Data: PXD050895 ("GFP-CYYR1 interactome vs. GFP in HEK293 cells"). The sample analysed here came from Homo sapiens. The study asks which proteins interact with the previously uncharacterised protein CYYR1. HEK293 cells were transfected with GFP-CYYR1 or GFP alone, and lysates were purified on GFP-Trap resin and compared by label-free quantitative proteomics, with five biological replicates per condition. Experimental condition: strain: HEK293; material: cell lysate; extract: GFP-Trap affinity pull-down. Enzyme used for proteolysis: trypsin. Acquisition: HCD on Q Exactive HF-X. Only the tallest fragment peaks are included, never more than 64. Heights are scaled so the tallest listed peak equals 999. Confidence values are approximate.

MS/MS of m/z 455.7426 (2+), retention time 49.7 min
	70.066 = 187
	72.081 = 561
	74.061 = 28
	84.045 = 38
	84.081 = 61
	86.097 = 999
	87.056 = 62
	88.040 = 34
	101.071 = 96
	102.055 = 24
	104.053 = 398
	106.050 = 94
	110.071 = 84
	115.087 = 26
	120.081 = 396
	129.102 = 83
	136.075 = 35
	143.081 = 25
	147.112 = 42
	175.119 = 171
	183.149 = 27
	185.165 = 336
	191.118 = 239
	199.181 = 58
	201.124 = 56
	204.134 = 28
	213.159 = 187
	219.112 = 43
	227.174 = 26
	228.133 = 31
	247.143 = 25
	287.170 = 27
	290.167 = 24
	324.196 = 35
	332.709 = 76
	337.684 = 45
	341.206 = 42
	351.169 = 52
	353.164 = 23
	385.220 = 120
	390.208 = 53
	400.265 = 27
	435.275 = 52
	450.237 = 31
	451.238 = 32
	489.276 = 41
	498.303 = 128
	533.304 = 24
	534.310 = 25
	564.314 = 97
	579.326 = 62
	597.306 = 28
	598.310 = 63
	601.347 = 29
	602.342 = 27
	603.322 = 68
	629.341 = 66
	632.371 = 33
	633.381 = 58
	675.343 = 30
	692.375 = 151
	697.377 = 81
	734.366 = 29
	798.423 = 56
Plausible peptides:
1. AFQEFIR | 0.90
Molecular formula: C43H63N11O11 | Calculated monoisotopic mass: 909.4709 Da | Backbone bonds with an ion: 4 of 6 | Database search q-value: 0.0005 | Source protein: tRNA (uracil-5-)-methyltransferase homolog A (TRMT2A, Q8IZ69) | Location: 291-297 | Species: Homo sapiens | Observed mass: 909.471 Da
Fragment matches: 84.045 is E-H2O immonium, 86.097 is L/I immonium, 101.071 is Q immonium, 102.055 is E immonium, 120.081 is F immonium, 175.119 is y1, 191.118 is a2, 219.112 is b2, 337.684 is y5-H2O++, 435.275 is y3, 564.314 is y4, 675.343 is y5-NH3, 692.375 is y5
Looks chimeric with: RLDLMMNVNTR, charge 3, m/z 454.90; its peaks: 385.220 is b3, 390.208 is y3, 489.276 is y4, 498.303 is b4, 603.322 is y5, 629.341 is b5, 734.366 is y6